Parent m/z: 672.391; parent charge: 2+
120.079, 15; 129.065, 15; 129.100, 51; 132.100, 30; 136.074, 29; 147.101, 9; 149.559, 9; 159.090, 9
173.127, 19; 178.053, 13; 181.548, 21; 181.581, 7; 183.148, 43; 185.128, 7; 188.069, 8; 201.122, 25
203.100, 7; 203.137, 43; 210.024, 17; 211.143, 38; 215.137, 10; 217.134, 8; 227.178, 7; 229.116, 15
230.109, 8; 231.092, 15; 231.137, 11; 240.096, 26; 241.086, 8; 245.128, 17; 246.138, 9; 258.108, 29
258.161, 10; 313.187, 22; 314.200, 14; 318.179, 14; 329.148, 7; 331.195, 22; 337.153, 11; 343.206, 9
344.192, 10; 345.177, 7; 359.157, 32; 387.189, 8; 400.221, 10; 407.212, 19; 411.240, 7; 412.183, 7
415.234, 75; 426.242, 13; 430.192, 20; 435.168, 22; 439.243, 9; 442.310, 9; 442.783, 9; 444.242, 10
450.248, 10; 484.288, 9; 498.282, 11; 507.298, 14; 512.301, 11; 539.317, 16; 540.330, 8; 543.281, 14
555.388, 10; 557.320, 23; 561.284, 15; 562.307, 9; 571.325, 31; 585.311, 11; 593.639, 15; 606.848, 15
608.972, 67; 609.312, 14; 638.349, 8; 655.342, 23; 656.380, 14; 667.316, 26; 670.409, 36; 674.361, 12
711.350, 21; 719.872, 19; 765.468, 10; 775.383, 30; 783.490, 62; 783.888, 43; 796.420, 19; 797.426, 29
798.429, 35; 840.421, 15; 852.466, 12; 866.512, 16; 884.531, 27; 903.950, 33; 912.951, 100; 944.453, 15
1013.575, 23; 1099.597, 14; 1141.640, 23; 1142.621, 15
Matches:
1. VEKSILLTEQAL | 0.99
PTMs: none
Molecular formula: C60H106N14O20
Bond coverage: 9 of 11
Protein: Extracellular glycoprotein lacritin (LACRT, Q9GZZ8)
Residues: 88-99
Measured neutral mass: 1342.767 Da
Residues whose order the peaks leave open: V1-E2, K3-S4
Annotation: y1 at 132.100; y2 at 203.137; y3 at 331.195; y5 at 561.284; y6 at 674.361; b2 at 229.116; b4 at 444.242; b5 at 557.320; b6 at 670.409; b7 at 783.490; b8 at 884.531; b8(2+) at 442.783; b9 at 1013.575; b9(2+) at 507.298; b10 at 1141.640; b10(2+) at 571.325; b11(2+) at 606.848; y2-H2O at 185.128; y3-H2O at 313.187; y5-H2O at 543.281; b4-H2O at 426.242; b5-H2O at 539.317; b7-H2O at 765.468; b8-H2O at 866.512; b9-H2O(2+) at 498.282; b10-H2O(2+) at 562.307; a2 at 201.122; internal TEQA at 430.192

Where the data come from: This one is from Homo sapiens. Endogenous (native) tear fluid peptides were profiled to characterise circulating O-glycopeptides and how O-glycan proximity affects proteolytic cleavage. Tear fluid from two individual donors and one pooled sample was analysed label-free without enzymatic digestion. Conditions of this sample: material: tear fluid; extract: endogenous peptides (10 kDa filtrate). No digest: the peptides were measured without adding a protease. Mass spectrometer: Orbitrap Eclipse. Fragmentation method: HCD.